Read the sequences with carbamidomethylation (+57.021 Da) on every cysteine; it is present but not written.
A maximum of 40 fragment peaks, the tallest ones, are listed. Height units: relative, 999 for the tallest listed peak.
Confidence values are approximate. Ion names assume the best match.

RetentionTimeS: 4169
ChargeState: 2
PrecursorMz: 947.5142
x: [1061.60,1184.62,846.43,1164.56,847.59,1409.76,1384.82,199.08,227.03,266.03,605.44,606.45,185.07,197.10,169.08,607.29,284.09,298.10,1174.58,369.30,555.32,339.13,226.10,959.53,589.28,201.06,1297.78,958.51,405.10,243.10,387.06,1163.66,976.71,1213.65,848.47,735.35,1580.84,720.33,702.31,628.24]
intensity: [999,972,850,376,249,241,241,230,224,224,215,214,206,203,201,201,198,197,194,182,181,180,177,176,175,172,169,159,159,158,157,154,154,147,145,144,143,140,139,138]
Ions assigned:
589.28 → y5
846.43 → y7 +PC
959.53 → y8 +I
1184.62 → y10 +PQ
1297.78 → y11 +L
1384.82 → y12 +S
1580.84 → y14 +PV
201.06 → b2 +EA
284.09 → y2-H2O
Possible peptides:
1. EALPVSLPQIPCLSSFK[+8.0142] 99%
Chemical formula: C80[13C]6H140N18[15N]2O25S; Precursor error: -1.2 ppm; Explained intensity: 32%; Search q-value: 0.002; Source protein: Probable ATP-dependent RNA helicase DDX20 (DDX20, Q9UHI6); Location: 566-582; Measured neutral mass: 1893.014 Da; Order not fixed by the main ion series: E1-A2, P4-V5, P8-Q9, P11-C12, L13-K17

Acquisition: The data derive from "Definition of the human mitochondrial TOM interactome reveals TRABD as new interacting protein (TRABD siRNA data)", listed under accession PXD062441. The sample was sourced from Homo sapiens. Sample details: strain: HEK293 Flp-In T-REx; material: whole cell lysate; medium: SILAC DMEM high glucose with 10% dialyzed FBS; time: 72 h after siRNA transfection; silac mix: TRABD siRNA versus non-targeting siRNA. The protease used was trypsin. Fragmentation by HCD; spectra measured on Orbitrap Ascend. Expect fragment mass errors of up to 0.5 m/z.